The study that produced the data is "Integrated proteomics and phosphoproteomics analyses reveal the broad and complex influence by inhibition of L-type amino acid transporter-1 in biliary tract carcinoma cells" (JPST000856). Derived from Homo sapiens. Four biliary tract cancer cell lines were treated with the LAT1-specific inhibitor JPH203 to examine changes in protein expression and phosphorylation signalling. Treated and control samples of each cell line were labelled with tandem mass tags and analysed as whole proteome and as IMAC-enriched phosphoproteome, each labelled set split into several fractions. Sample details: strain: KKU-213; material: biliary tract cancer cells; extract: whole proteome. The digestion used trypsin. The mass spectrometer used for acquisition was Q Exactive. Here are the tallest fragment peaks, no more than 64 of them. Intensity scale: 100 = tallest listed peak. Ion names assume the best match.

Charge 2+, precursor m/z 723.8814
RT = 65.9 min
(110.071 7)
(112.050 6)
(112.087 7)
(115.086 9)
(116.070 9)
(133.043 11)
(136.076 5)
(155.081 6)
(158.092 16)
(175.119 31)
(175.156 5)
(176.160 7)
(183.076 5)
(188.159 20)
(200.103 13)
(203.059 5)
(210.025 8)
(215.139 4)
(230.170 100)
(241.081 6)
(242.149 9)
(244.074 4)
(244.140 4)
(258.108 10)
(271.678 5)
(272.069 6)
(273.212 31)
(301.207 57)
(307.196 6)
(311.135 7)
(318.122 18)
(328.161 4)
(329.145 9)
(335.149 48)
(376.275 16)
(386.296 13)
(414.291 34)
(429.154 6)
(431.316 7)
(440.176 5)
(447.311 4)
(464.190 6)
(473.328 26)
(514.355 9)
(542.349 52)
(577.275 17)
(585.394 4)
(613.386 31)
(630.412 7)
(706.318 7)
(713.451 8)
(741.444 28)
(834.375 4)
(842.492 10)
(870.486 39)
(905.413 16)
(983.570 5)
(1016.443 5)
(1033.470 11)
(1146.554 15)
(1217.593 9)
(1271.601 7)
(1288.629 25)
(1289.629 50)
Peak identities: cleaved tag = 230.170, b1 = 301.207, b3 = 542.349, y2 = 335.149, b6 = 870.486, b2 = 414.291, y1 = 175.119, b4 = 613.386, a1 = 273.212, b5 = 741.444, y2-NH3 = 318.122, y4 = 577.275, y7 = 905.413, y1-NH3 = 158.092, y9 = 1146.554, a2 = 386.296, internal QA = 200.103, imm. C(cam) = 133.043, y8 = 1033.470, a6 = 842.492, internal QE = 258.108, a3 = 514.355, internal AQE = 329.145, internal LQ = 242.149, a5 = 713.451, imm. R-NH3 = 112.087, internal AQE-H2O = 311.135, y5 = 706.318, y3 = 464.190, y8-NH3 = 1016.443, b7 = 983.570, y6 = 834.375, internal QAQ = 328.161, a4 = 585.394
Assignment: [TMT6plex]-ALQAQEIEC[Carbamidomethyl]R [99%]
Precursor mass error: -1.2 ppm
Backbone bonds with an ion: 9 of 9
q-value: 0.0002
Source protein: Procollagen galactosyltransferase 1 (COLGALT1, Q8NBJ5)
Residues: 361-370
Protein's organism: Homo sapiens
Observed mass: 1445.748 Da
Residues whose order the peaks leave open: none